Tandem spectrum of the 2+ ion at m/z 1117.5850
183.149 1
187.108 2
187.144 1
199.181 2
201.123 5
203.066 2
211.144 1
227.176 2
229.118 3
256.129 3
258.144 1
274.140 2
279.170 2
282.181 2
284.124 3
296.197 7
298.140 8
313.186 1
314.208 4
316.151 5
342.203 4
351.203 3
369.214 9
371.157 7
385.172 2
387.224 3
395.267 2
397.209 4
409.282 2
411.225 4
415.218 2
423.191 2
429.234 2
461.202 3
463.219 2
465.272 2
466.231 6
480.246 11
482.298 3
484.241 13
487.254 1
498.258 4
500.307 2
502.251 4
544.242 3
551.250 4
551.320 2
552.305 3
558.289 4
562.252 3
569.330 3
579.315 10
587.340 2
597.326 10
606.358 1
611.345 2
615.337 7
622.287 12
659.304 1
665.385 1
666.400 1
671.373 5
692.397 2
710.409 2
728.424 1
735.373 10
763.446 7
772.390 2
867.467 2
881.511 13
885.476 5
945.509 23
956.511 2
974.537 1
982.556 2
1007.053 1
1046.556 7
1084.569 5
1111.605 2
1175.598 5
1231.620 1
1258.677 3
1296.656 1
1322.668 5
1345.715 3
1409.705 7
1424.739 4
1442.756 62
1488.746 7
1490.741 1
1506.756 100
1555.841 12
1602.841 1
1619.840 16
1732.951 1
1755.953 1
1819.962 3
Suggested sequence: LDSVSILPSFETPILAQM[+15.9949]EK (99%)
Mods: oxidation on M18; Error: +0.1 ppm; Cleavages seen: 15 of 19; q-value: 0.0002
Ions assigned: 423.191 y3+ +M[+15.9949]EK, 551.250 y4+ +Q, 622.287 y5+ +A, 735.373 y6+ +L, 945.509 y8+ +PI, 1046.556 y9+ +T, 1175.598 y10+ +E, 1322.668 y11+ +F, 1409.705 y12+ +S, 1506.756 y13+ +P, 1619.840 y14+ +L, 1819.962 y16+ +SI, 229.118 b2+ +LD, 316.151 b3+ +S, 415.218 b4+ +V, 502.251 b5+ +S, 615.337 b6+ +I, 728.424 b7+ +L, 258.144 y2-H2O+, 487.254 y4-CH4SO+, 558.289 y5-CH4SO+, 671.373 y6-CH4SO+, 881.511 y8-CH4SO+, 982.556 y9-CH4SO+, 1111.605 y10-CH4SO+, 1258.677 y11-CH4SO+, 1442.756 y13-CH4SO+, 1488.746 y13-H2O+, 1555.841 y14-CH4SO+, 1755.953 y16-CH4SO+, 298.140 b3-H2O+, 397.209 b4-H2O+, 484.241 b5-H2O+, 597.326 b6-H2O+, 710.409 b7-H2O+, 201.123 a2+, 387.224 a4+, 587.340 a6+, 183.149 int LP-CO, 187.108 int SV, 199.181 int IL-CO, 203.066 int DS, 211.144 int LP, 227.176 int IL, 256.129 int SVS-H2O, 274.140 int SVS, 296.197 int SIL-H2O, 313.186 int LAQ, 314.208 int SIL, 395.267 int PILA, 461.202 int PSFE, 562.252 int PSFET, 659.304 int PSFETP

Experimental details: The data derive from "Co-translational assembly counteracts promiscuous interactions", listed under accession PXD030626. Biological source: Saccharomyces cerevisiae. Sample details: material: affinity pull-down eluate. Enzyme: trypsin. Mass spectrometer used: Orbitrap Fusion Lumos. These are deconvoluted peaks, so an ion of higher charge, the precursor included, can appear at its 1+ m/z.